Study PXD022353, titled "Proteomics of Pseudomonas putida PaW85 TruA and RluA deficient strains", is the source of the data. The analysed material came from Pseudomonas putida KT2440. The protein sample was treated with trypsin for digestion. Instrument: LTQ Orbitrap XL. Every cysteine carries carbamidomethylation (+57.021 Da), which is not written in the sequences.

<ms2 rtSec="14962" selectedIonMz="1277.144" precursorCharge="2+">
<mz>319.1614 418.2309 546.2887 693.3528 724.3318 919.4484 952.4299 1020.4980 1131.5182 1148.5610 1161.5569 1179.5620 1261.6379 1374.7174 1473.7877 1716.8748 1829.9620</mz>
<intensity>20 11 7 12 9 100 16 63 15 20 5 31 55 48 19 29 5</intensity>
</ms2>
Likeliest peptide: FAFSEAALDQVILQTPEFQVDGK, probability 0.99
Modifications: none
Explained intensity: 100%
Bond coverage: 13 of 22
Source protein: Periplasmic chaperone PpiD (PP_2304, Q88KI6)
Order taken from the database: F1-A7, P16-E17, D21-K23
Fragment matches: 319.16 [y3]; 418.23 [y4]; 546.29 [y5]; 693.35 [y6]; 919.45 [y8]; 1020.50 [y9]; 1148.56 [y10]; 1261.64 [y11]; 1374.72 [y12]; 1473.79 [y13]; 1716.87 [y15]; 1829.96 [y16]; 724.33 [b7]; 952.43 [b9]; 1179.56 [b11]; 1131.52 [y10-NH3]; 1161.56 [b11-H2O]